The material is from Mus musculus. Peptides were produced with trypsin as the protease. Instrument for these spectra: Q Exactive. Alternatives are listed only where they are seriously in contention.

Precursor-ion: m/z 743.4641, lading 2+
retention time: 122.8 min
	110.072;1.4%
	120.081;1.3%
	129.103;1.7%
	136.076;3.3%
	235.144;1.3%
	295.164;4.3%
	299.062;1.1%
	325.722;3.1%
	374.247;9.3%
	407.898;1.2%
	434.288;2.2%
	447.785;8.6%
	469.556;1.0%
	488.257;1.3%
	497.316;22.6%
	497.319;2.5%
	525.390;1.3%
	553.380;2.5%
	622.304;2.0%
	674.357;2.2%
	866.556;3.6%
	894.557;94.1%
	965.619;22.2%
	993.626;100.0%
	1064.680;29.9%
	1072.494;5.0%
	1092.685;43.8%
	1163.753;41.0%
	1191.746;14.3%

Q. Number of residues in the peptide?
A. Peptide length = 13 residues.

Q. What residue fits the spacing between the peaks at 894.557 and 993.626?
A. The gap comes to 99.069. The residue that fits is valine (V), residue mass 99.068.

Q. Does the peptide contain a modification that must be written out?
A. No, nothing to report.

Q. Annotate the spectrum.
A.
295.164 y2
553.380 b5
325.722 b6++
374.247 b7++
894.557 b8
447.785 b8++
993.626 b9
497.316 b9++
1092.685 b10
1191.746 b11
525.390 a5
866.556 a8
120.081 imm F
136.076 imm Y

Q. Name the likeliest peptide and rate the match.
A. ILRVAPPFVVVYL
Confidence: 99%
Also possible: none close

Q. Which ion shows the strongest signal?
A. The peak at m/z 993.626 comes from b9, that is, the first 9 residues (ILRVAPPFV), charge 1+.

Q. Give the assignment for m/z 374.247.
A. The identity of the m/z 374.247 peak is b7++: the first 7 residues (ILRVAPP), charge 2+.